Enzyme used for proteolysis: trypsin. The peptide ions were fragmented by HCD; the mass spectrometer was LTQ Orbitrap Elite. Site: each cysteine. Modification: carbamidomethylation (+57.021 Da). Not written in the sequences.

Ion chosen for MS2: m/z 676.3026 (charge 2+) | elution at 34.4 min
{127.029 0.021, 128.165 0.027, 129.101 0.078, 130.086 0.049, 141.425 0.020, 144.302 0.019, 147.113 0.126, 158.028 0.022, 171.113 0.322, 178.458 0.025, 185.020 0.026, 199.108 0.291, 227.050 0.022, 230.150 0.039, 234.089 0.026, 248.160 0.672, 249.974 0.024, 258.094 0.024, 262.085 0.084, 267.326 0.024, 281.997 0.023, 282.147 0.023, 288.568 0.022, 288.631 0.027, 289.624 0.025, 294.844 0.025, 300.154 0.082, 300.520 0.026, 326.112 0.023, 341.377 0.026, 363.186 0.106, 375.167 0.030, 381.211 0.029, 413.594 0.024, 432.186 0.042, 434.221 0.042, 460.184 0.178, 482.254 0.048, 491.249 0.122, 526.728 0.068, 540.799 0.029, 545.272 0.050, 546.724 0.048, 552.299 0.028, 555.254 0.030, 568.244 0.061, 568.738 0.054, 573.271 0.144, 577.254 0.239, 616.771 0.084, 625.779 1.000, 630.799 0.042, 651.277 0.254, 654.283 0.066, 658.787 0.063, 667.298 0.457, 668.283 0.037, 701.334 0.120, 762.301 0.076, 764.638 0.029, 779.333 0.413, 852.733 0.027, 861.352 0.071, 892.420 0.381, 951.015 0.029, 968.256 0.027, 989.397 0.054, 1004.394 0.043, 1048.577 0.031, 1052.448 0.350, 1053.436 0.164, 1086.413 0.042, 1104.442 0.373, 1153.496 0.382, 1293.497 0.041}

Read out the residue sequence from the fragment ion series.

The precursor is at m/z 676.3026, its charge is 2+, and its neutral mass is 1350.591 Da.

y ladder (C-terminus first), start = water + proton (19.018):
y1 147.113: +128.095 = K
y2 248.160: +101.047 = T
y3 363.186: +115.026 = D
y4 434.221: +71.035 = A
y5 491.249: +57.028 = G
y6 651.277: +160.028 = C(+57.02)
y7 779.333: +128.056 = Q
y8 892.420: +113.087 = L/I
y9 1052.448: +160.028 = C(+57.02)
y10 1153.496: +101.048 = T
Spacing between the final y ion and MH+: 198.10 = maybe P + T; order not shown

In the b series, reading runs from the N-terminus and begins at a proton (1.007):
b2 199.108: +198.101 = maybe P + T; order not shown
b3 300.154: +101.046 = T
b4 460.184: +160.030 = C(+57.02)
b5 573.271: +113.087 = L/I
b6 701.334: +128.063 = Q
b7 861.352: +160.018 = C(+57.02)
b 1104.442: +243.090 = maybe D + Q, or E + N, or G + W; order not shown
(MH+ - H2O) less the final b ion: 229.15 = maybe K + T; order not shown

So far the sequence reads [gap 198.101]TCLQCGADTK, with masses in place of the unread parts. Each L may be isoleucine.

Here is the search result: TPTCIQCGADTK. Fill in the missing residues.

198.101 Da is TP, whose residues add up to 198.100.
Its calculated mass is 1350.591 Da, and the precursor gives 1350.591.

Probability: 0.99
Peak assignments: {"y1": 147.113, "y2": 248.160, "y3": 363.186, "y4": 434.221, "y5": 491.249, "y6": 651.277, "y7": 779.333, "y8": 892.420, "y9": 1052.448, "y9(2+)": 526.728, "y10": 1153.496, "y10(2+)": 577.254, "y11(2+)": 625.779, "b2": 199.108, "b3": 300.154, "b4": 460.184, "b5": 573.271, "b6": 701.334, "b7": 861.352, "b10": 1104.442, "y1-H2O": 129.101, "y1-NH3": 130.086, "y2-H2O": 230.150, "y7-NH3": 762.301, "y10-H2O(2+)": 568.244, "y10-NH3(2+)": 568.738, "y11-H2O(2+)": 616.771, "b3-H2O": 282.147, "b5-H2O": 555.254, "a2": 171.113, "a5": 545.272, "precursor-H2O(2+)": 667.298, "TC-CO internal": 234.089, "TC internal": 262.085, "TCI internal": 375.167}